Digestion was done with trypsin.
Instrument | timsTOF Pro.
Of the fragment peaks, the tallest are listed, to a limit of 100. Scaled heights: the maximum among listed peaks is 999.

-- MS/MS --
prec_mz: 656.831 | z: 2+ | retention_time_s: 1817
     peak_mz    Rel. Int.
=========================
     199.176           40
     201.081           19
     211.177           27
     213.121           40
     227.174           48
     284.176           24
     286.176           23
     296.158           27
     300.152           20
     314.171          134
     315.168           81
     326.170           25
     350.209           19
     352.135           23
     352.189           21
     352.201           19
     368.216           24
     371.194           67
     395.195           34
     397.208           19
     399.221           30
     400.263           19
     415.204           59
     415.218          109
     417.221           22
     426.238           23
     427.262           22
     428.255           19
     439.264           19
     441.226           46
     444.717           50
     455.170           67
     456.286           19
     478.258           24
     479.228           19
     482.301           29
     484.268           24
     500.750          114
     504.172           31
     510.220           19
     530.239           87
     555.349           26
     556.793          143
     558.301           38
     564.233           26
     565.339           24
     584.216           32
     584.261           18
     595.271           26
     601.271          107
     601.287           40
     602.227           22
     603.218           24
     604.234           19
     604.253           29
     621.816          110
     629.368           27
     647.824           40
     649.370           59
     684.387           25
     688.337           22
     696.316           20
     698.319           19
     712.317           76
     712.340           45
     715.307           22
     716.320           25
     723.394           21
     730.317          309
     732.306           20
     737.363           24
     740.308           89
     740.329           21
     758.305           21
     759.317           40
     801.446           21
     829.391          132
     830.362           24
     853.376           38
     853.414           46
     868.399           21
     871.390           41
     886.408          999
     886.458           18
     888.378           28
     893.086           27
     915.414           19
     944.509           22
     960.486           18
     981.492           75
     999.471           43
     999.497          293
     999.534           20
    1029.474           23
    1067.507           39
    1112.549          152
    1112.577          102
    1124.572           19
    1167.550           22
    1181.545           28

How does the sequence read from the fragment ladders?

Since the precursor at m/z 656.831 has charge 2+, its neutral mass is 1311.647 Da.

Here is the y series, read from the C-terminus and starting from water plus a proton (19.018):
y2 284.176: +265.158 = a gap that fits H + K (order open)
y3 415.218: +131.042 = M
y4 530.239: +115.021 = D
y5 601.271: +71.032 = A
y6 730.317: +129.046 = E
y7 829.391: +99.074 = V
y8 886.408: +57.017 = G
y9 999.497: +113.089 = L/I
y10 1112.577: +113.080 = L/I
Difference between MH+ and the last y ion: 200.08 = a gap that fits A + E (order open)

From a start of one proton (1.007), the b ions read from the N-terminal end:
b ion 314.171: +313.164 = residues not identified by this step
b ion 427.262: +113.091 = L/I
b ion 484.268: +57.006 = G
b ion 1029.474: +545.206 = residues not identified by this step
Beyond the last b ion, up to the whole peptide (MH+, less water): 265.17 = a gap that fits H + K (order open)

These steps get as far as [gap 200.08]LLGVEADM[gap 265.158], leaving the gaps open. Each L may be isoleucine.

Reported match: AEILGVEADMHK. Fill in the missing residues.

The gap of 200.08 is AE, calculated 200.080.
The gap of 265.158 is HK, calculated 265.154.
Calculated mass 1311.649 Da; observed 1311.647 Da.

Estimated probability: 0.99
Explained peaks: 284.176 (y2); 415.218 (y3); 530.239 (y4); 601.271 (y5); 730.317 (y6); 829.391 (y7); 415.204 (y7²⁺); 886.408 (y8); 999.497 (y9); 1112.577 (y10); 556.793 (y10²⁺); 314.171 (b3); 427.262 (b4); 484.268 (b5); 1029.474 (b10); 584.261 (y5-NH3); 712.317 (y6-H2O); 868.399 (y8-H2O); 981.492 (y9-H2O); 296.158 (b3-H2O); 565.339 (b6-H2O); 286.176 (a3); 647.824 (precursor-H2O²⁺); 227.174 (internal-IL); 399.221 (internal-LGVE); 455.170 (internal-ADMH)